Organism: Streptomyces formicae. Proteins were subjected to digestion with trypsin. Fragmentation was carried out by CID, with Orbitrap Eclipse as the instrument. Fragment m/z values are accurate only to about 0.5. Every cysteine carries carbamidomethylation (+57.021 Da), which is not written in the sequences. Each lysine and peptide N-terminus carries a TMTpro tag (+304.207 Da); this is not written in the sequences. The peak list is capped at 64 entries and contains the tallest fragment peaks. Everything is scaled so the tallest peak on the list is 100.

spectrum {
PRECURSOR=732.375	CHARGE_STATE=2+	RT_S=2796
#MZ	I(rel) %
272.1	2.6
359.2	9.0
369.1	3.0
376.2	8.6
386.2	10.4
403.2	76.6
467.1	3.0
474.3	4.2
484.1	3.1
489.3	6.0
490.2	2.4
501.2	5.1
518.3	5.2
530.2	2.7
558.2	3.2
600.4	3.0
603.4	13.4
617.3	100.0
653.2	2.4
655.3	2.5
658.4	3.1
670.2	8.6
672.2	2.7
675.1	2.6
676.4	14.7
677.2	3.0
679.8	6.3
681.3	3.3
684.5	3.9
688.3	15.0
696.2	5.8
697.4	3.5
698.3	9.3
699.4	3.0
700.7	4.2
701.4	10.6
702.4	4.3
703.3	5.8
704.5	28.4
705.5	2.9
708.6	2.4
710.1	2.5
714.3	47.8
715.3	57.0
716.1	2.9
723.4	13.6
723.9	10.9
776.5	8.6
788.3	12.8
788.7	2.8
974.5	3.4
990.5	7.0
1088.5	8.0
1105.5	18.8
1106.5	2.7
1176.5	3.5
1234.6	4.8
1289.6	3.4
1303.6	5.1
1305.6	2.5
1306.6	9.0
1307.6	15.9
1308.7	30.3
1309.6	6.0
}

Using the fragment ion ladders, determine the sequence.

With a charge of 2+, the precursor at m/z 732.375 amounts to 1462.735 Da as a neutral molecule.

y ladder (C-terminus first), start = water + proton (19.018):
y? 359.2: +340.2 = an open gap
y? 474.3: +115.1 = D
y? 603.4: +129.1 = E
y? 788.3: +184.9 = possibly A + N, or G + Q
y? 974.5: +186.2 = possibly W, or A + D, or E + G, or S + V
y? 1088.5: +114.0 = N
Final y -> MH+: 375.2 = A with the terminal +304.21

b ladder (N-terminus first), start = proton (1.007):
b1 376.2: +375.2 = A with the terminal +304.21
b? 676.4: +300.2 = possibly H + Y, or N + W
b? 990.5: +314.1 = possibly Q + W
b? 1105.5: +115.0 = D
b? 1176.5: +71.0 = A
b? 1289.6: +113.1 = L/I
Going from the last b ion to the whole peptide (MH+ minus water): 156.1 = R

What the steps support is AN<186.2><184.9>EDALR; they leave the rest open. L = Leu or Ile.

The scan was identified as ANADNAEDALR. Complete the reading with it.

The gap of 186.2 is AD, calculated 186.064.
The gap of 184.9 is NA, calculated 185.080.
Whole peptide: calculated 1462.734 Da, measured 1462.735.

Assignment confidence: near certain, 99%
Identified fragments: 359.2 y3+ | 376.2 b1+ | 474.3 y4+ | 603.4 y5+ | 658.4 b4-H2O+ | 676.4 b4+ | 677.2 b4+ M+1 | 723.4 precursor-H2O++ | 788.3 y7+ | 974.5 y9+ | 990.5 b7+ | 1088.5 y10+ | 1105.5 b8+ | 1106.5 b8+ M+1 | 1176.5 b9+ | 1289.6 b10+